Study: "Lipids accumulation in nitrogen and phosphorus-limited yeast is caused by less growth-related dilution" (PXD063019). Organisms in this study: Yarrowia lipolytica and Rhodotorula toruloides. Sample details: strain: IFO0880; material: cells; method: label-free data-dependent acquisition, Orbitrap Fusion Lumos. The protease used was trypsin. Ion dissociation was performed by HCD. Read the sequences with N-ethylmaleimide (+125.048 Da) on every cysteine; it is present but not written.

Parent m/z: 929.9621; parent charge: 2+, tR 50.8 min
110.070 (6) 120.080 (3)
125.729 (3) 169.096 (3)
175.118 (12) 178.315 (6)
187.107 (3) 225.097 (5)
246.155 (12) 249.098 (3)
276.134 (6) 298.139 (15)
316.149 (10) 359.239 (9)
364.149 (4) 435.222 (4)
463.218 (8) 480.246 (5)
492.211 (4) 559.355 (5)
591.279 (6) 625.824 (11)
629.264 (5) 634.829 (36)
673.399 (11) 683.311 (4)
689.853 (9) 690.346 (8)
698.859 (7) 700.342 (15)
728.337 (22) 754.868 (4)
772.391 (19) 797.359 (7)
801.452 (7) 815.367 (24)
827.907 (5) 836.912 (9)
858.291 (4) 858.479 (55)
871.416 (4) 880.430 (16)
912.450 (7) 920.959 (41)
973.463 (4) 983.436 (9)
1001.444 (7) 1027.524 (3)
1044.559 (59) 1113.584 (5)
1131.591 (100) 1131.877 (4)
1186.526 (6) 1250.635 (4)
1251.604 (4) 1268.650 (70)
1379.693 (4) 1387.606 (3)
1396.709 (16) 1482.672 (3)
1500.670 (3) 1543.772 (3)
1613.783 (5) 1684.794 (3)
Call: VSEFQHSWGQNSIIAR
Reliability: 0.99
Mods: none | Calculated mass: 1857.9122 Da | Bonds covered: 15 of 15 | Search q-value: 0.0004 | Observed mass: 1857.910 Da
Interpreted peaks:
m/z 175.118: y1+
m/z 246.155: y2+
m/z 359.239: y3+
m/z 559.355: y5+
m/z 673.399: y6+
m/z 801.452: y7+
m/z 858.479: y8+
m/z 1044.559: y9+
m/z 1131.591: y10+
m/z 1268.650: y11+
m/z 634.829: y11++
m/z 1396.709: y12+
m/z 698.859: y12++
m/z 1543.772: y13+
m/z 772.391: y13++
m/z 836.912: y14++
m/z 880.430: y15++
m/z 187.107: b2+
m/z 316.149: b3+
m/z 463.218: b4+
m/z 591.279: b5+
m/z 728.337: b6+
m/z 815.367: b7+
m/z 1001.444: b8+
m/z 1186.526: b10+
m/z 1387.606: b12+
m/z 1500.670: b13+
m/z 1613.783: b14+
m/z 1684.794: b15+
m/z 1027.524: y9-NH3+
m/z 1113.584: y10-H2O+
m/z 1250.635: y11-H2O+
m/z 625.824: y11-H2O++
m/z 1379.693: y12-NH3+
m/z 689.853: y12-H2O++
m/z 690.346: y12-NH3++
m/z 827.907: y14-H2O++
m/z 871.416: y15-H2O++
m/z 169.096: b2-H2O+
m/z 298.139: b3-H2O+
m/z 797.359: b7-H2O+
m/z 983.436: b8-H2O+
m/z 1482.672: b13-H2O+
m/z 435.222: a4+
m/z 700.342: a6+
m/z 920.959: prec-H2O++
m/z 225.097: int. HS
m/z 276.134: int. FQ
m/z 364.149: int. SEF
m/z 492.211: int. SEFQ
m/z 110.070: imm H
m/z 120.080: imm F